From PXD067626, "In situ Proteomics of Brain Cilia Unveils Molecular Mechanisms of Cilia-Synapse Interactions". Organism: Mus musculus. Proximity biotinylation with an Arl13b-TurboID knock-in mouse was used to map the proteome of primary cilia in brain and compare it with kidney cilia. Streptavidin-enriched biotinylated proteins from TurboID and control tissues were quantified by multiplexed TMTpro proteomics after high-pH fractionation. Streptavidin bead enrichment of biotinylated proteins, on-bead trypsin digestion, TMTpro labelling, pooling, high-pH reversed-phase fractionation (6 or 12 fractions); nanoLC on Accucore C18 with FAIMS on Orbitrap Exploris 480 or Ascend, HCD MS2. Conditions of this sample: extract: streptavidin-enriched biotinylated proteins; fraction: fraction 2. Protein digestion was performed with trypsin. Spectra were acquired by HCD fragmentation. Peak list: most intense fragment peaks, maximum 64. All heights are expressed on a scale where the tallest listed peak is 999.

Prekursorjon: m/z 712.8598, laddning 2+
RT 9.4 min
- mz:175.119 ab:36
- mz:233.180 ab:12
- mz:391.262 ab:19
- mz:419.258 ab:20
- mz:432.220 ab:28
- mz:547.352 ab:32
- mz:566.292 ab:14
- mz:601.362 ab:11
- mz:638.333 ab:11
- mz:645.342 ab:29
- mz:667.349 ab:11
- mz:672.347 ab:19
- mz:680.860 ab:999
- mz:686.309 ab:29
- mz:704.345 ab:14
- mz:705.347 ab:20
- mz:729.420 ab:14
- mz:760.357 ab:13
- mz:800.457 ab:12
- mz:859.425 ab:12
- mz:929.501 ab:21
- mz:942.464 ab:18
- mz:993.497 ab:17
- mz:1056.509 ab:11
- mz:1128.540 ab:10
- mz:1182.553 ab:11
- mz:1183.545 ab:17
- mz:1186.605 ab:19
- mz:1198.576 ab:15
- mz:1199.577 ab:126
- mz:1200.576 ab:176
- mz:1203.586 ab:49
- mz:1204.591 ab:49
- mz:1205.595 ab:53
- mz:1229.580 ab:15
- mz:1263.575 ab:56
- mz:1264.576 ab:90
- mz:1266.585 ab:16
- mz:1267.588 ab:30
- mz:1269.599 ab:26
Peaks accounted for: 175.119 -> y1, 432.220 -> y3, 760.357 -> y6, 859.425 -> y7, 419.258 -> b1, 566.292 -> b2, 993.497 -> b6, 942.464 -> y8-CH4SO, 601.362 -> b3-CH4SO, 729.420 -> b4-CH4SO, 800.457 -> b5-CH4SO, 929.501 -> b6-CH4SO, 1186.605 -> b8-CH4SO, 391.262 -> a1, 680.860 -> p-CH4SO++, 704.345 -> p-NH3++
Proposed peptides:
1. [TMTpro]-NM[Oxidation]VQAEQER | strong
Chemical formula: C51[13C]7H98N16[15N]2O21S | Calculated monoisotopic mass: 1423.7050 Da | Precursor error: +0.0 ppm | Explained intensity: 58% | Bonds covered: 5 of 8 | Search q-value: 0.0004 | Taxon: Mus musculus | Precursor neutral mass: 1423.705 Da | Residues the ladder does not order: Q4-E6, Q7-E8